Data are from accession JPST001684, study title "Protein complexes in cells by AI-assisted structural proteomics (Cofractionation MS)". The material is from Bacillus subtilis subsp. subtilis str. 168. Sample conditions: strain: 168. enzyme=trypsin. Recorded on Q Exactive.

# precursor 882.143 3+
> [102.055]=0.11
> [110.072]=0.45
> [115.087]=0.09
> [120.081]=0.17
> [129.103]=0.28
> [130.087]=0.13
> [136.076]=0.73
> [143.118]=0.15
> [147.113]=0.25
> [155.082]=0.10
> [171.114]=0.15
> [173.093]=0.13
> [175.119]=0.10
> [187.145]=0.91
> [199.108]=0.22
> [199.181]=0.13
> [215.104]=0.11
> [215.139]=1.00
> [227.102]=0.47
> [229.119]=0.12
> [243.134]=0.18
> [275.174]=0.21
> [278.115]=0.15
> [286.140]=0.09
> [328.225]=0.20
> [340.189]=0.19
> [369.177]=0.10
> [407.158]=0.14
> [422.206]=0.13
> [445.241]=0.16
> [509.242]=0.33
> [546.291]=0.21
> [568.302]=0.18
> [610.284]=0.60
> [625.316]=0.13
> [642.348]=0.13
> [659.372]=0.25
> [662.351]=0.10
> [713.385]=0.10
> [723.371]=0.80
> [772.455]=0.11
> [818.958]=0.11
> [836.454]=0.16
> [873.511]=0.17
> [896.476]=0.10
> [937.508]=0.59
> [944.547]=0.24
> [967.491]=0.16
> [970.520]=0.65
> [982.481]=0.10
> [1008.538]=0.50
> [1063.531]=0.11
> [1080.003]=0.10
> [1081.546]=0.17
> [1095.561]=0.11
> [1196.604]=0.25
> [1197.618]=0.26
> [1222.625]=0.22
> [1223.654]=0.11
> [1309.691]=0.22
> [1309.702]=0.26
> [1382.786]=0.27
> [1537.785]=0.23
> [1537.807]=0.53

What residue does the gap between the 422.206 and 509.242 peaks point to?
The match is serine (S): gap 87.036, residue mass 87.032.

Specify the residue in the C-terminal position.
Lysine, symbol K.

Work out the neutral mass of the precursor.
Multiplying (m/z − 1.00728) by 3 gives a neutral mass of 2643.407 Da.

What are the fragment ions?
102.06 (immonium E), 129.10 (y1-H2O+), 130.09 (y1-NH3+), 143.12 (int. VA-CO), 147.11 (y1+), 155.08 (int. AT-H2O), 171.11 (int. VA), 173.09 (int. AT), 187.15 (a2+), 199.11 (int. EP-CO), 215.10 (int. DV), 215.14 (b2+), 227.10 (int. EP), 229.12 (int. ID), 243.13 (int. IE), 275.17 (y3+), 286.14 (int. DVA), 328.23 (b3+), 340.19 (int. PEI), 422.21 (y4+), 445.24 (y5-CH4SO+), 509.24 (y5+), 546.29 (y6-CH4SO+), 568.30 (int. PEIID), 610.28 (y6+), 625.32 (b6-NH3+), 642.35 (b6+), 659.37 (y7-CH4SO+), 713.39 (b7+), 723.37 (y7+), 772.46 (y8-CH4SO+), 818.96 (b15++), 836.45 (y8+), 896.48 (b17-NH3++), 937.51 (y9+), 944.55 (y10-CH4SO+), 970.52 (b9+), 1008.54 (y10+), 1196.60 (b11+), 1197.62 (b11+ 13C), 1222.63 (y12+), 1309.70 (b12+), 1537.81 (b14+)

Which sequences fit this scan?
TIIENAAKEPEIIDVATLLTSM[Oxidation]GAK, probability 99%

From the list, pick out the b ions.
b2, b3, b6, b7, b9, b11, b12, b14 and b15.